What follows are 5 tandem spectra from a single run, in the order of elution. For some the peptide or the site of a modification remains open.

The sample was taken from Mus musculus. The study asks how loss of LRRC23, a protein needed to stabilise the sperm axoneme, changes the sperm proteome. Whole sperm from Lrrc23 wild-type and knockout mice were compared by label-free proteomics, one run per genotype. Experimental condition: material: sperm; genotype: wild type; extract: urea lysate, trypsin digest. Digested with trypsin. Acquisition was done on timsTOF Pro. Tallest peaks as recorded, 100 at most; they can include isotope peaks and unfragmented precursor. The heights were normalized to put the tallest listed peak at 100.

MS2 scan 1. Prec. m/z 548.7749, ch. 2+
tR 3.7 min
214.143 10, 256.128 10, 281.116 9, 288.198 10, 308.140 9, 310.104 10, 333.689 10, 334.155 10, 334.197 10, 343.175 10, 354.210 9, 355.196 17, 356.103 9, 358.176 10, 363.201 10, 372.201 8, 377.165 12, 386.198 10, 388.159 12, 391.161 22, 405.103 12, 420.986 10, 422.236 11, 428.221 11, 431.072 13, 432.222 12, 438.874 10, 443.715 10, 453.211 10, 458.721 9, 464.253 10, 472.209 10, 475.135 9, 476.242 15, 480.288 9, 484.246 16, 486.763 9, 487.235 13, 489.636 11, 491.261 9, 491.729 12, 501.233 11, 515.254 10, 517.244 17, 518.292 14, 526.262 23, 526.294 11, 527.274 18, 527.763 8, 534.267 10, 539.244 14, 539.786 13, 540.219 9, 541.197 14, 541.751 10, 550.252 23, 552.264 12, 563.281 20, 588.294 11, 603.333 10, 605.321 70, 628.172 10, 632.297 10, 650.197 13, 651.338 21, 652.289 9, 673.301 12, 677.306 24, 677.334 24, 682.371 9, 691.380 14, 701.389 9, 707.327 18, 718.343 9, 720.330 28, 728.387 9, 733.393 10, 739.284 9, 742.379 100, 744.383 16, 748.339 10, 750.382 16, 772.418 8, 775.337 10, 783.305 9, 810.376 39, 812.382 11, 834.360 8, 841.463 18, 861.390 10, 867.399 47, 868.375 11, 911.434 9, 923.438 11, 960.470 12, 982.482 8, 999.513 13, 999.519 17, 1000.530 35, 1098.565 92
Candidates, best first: no confident match

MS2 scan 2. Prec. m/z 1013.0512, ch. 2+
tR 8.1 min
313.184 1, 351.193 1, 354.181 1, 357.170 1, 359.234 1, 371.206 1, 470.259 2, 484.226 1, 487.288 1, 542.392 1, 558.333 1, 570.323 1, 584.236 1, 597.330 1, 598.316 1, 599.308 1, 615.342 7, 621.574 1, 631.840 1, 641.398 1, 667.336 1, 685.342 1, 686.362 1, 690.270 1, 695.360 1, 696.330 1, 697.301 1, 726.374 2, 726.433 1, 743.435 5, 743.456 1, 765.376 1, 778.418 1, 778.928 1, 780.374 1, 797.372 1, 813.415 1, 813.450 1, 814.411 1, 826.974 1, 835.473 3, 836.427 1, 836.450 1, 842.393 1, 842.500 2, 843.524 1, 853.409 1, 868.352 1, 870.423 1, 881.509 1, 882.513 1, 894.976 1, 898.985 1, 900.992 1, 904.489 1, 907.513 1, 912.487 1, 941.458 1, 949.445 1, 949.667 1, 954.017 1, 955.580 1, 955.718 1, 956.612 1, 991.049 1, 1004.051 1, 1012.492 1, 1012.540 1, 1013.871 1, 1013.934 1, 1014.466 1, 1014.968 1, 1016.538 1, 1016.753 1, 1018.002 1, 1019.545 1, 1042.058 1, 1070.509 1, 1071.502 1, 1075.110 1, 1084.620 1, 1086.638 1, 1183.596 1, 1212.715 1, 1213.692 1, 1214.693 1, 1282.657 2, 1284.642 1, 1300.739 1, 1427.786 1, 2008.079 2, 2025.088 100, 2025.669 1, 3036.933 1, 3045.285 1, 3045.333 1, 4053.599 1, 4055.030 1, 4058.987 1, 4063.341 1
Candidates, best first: unknown

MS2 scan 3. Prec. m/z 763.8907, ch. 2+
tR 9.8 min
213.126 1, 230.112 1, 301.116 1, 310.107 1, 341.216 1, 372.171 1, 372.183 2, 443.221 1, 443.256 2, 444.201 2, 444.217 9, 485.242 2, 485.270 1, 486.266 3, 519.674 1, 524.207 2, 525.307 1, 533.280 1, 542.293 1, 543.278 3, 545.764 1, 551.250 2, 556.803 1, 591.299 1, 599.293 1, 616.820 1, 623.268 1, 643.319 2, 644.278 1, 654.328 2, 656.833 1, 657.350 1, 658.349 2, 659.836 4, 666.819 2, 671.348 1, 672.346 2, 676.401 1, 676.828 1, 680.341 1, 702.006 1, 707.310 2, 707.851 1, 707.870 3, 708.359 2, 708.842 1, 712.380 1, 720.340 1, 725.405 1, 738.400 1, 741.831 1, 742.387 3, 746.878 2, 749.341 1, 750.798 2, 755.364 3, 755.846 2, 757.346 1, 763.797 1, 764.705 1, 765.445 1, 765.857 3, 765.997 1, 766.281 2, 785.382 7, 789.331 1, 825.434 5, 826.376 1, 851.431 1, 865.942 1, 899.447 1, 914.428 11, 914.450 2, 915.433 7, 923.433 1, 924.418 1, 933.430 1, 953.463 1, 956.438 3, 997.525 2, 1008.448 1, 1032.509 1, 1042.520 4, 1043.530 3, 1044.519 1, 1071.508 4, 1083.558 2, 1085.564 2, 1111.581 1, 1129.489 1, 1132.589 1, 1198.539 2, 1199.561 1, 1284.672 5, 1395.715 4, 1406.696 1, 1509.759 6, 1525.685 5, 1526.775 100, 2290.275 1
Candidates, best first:
1) IEELKENQVPGDR (prob. 99%)
What each peak is:
1526.775 → precursor
914.428 → y8
444.217 → y4
785.382 → y7
915.433 → y8+i
1284.672 → y11
1042.520 → y9
1043.530 → y9+i
742.387 → b6
755.364 → precursor-NH3^2
543.278 → y5
654.328 → y6-NH3
1083.558 → b9
676.828 → b12^2
485.270 → b4
671.348 → y6
372.171 → b3
533.280 → b9-H2O^2
542.293 → b9^2

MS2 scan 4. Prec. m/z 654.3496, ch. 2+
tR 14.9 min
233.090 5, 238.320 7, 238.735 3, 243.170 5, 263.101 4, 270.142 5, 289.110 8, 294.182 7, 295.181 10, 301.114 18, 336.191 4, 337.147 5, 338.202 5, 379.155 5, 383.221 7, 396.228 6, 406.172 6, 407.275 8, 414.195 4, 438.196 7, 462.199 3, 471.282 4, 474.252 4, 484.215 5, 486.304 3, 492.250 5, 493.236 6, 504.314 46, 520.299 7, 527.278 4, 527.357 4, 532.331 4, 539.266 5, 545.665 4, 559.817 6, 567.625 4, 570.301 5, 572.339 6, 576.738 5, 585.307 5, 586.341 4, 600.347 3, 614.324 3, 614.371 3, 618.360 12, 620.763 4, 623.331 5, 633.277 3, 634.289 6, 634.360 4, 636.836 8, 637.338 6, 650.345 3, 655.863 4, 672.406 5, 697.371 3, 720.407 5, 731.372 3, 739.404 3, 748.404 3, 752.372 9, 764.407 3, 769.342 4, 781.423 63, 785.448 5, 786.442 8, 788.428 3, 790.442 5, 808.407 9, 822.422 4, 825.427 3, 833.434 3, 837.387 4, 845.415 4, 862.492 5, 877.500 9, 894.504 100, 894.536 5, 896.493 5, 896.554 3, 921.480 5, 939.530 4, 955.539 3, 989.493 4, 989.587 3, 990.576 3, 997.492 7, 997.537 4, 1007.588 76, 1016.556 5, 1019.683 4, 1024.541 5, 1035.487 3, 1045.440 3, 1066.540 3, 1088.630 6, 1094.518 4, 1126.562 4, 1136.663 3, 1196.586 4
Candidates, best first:
1) [Carbamidomethyl]-DQLLYNPLFK (prob. 60%)
2) D[Carbamidomethyl]QLLYNPLFK (prob. 10%)
What each peak is (top candidate):
894.504 → y7
1007.588 → y8
781.423 → y6
504.314 → y4
301.114 → b2
618.360 → y5
294.182 → y2
997.492 → b8-NH3
559.817 → y9-NH3^2
527.278 → b4
414.195 → b3
764.407 → y6-NH3
486.304 → y4-H2O
990.576 → y8-NH3

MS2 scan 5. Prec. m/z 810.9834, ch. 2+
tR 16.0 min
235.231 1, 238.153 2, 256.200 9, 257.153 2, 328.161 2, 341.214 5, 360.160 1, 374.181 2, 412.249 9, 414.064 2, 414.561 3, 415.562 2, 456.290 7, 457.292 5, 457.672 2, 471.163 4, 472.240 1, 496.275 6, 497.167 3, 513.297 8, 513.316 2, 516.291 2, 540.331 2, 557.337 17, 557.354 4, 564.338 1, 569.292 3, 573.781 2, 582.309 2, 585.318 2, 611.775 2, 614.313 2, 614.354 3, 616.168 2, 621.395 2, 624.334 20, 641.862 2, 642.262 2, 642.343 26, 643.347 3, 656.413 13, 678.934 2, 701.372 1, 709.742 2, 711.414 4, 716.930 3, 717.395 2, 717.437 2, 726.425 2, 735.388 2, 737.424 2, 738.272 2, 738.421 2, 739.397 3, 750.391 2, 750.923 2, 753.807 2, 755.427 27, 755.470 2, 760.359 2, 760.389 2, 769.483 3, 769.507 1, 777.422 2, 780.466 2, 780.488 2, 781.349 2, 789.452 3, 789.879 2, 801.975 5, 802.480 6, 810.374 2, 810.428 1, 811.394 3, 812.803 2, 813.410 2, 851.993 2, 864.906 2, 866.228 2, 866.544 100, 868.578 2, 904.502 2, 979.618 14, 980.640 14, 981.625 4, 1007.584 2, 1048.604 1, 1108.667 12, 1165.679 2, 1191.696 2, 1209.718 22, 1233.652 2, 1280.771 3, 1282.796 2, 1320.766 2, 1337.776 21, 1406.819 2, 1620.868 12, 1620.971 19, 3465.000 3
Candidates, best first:
1) [Carbamidomethyl]-LLGATELPIVTPALR (prob. 70%)
What each peak is:
866.544 → y8
755.427 → b7
642.343 → b6
1209.718 → y11
1337.776 → y13
624.334 → b6-H2O
1620.971 → precursor
557.337 → y5
979.618 → y9
656.413 → y6
1108.667 → y10
412.249 → b4
256.200 → a2
513.297 → b5
456.290 → y4
802.480 → precursor-NH3^2
801.975 → precursor-H2O^2
341.214 → b3
1280.771 → y12
643.347 → b6+i
769.483 → y7
716.930 → y14-H2O^2
1191.696 → y11-H2O
737.424 → b7-H2O
717.437 → y14-H2O^2+i
1320.766 → y13-NH3
1165.679 → b11